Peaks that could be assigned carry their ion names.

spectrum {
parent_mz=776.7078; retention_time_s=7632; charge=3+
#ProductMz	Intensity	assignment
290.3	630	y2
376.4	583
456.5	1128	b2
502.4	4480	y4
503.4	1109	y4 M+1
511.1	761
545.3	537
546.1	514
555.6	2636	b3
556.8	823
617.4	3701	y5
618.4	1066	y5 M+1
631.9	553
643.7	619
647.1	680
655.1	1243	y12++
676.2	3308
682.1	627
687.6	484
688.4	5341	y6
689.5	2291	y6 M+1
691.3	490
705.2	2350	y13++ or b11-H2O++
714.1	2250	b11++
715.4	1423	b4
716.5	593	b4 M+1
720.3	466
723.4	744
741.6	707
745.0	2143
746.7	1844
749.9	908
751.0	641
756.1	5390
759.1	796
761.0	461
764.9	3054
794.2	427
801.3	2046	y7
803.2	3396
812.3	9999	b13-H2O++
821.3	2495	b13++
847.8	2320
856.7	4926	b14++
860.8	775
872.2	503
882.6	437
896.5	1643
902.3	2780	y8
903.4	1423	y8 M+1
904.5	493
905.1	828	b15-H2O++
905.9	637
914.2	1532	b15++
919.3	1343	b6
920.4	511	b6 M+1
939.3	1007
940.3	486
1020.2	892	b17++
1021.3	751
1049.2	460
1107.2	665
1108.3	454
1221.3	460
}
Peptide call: (+229.16)-LIVC(+57.02)GM(+15.99)TSN(+0.98)GFTIADPDDR
ID confidence: high
Mods: a TMT 6/10/11-plex tag on the N-terminus, carbamidomethylation on C4, oxidation on M6 and deamidation on N9
Chemical formula: C95[13C]4H159N24[15N]O35S2
Precursor error: +1.7 ppm
Matched intensity: 58%
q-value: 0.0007
Protein match: RNA-binding protein RO60 (RO60, P10155)
Location: 496-514
Neutral mass: 2327.102 Da
Stretches of unproven order: L1-I2, G5-M6, S8-F11, P16-D17, D18-R19

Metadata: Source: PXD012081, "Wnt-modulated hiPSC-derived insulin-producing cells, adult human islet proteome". Species sampled: Homo sapiens. Sample details: run type: fraction series; material: hiPSC-derived pancreatic endocrine cells and adult pancreatic islets (mixed in TMT pool); extract: basic pH reversed-phase peptide fraction. Enzyme used for proteolysis: trypsin. Run on Orbitrap Fusion, fragmented with CID. Fragments were measured at unit resolution, so match them within 0.5 m/z.